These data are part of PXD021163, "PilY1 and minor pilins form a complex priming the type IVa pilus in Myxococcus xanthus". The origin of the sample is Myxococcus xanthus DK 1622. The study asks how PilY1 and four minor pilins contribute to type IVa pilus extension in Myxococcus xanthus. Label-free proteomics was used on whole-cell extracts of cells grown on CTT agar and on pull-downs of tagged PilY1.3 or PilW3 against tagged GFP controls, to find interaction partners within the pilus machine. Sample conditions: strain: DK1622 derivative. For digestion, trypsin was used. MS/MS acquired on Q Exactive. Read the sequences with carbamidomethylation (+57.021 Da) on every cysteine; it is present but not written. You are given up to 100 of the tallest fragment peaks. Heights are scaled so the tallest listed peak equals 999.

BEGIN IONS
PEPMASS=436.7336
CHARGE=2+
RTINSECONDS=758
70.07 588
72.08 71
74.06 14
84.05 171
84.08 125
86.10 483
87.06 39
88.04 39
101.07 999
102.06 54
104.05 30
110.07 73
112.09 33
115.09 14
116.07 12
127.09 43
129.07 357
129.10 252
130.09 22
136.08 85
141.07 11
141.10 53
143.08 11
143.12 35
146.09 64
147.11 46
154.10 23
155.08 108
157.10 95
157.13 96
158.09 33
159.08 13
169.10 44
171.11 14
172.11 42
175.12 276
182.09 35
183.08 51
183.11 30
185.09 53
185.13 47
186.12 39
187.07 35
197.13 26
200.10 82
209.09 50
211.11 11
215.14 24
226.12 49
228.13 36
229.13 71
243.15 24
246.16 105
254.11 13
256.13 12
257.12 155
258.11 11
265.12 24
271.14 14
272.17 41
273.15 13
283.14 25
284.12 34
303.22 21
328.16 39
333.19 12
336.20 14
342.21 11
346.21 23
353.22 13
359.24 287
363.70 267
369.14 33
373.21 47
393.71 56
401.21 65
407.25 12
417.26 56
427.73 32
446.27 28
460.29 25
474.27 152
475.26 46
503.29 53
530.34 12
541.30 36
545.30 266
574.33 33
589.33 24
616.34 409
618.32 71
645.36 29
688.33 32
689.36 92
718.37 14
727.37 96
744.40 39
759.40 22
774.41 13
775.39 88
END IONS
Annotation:
mz,ion
175.12,y1 +R
246.16,y2 +A
359.24,y3 +L
474.27,y4 +D
545.30,y5 +A
273.15,y5^2
616.34,y6 +A
744.40,y7 +Q
129.07,b2 +GA
257.12,b3 +Q
328.16,b4 +A
158.09,y1-17
342.21,y3-17
727.37,y7-17
363.70,y7-18^2
101.07,a2
229.13,a3
427.73,parent-18^2
115.09,int AA-28
143.08,int AA
157.13,int LA-28
159.08,int AD-28
172.11,int AQ-28
185.13,int LA
187.07,int AD
200.10,int AQ
258.11,int AAD
271.14,int AQA
84.05,Q-17 immonium
86.10,L/I immonium
88.04,D immonium
112.09,R-17 immonium
Sequence: GAQAADLAR, probability 0.99
Modifications: none | Matched intensity: 58% | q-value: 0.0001 | Protein match: Uncharacterized protein (MXAN_0193, Q1DFU8) | Species: Myxococcus xanthus | Measured neutral mass: 871.453 Da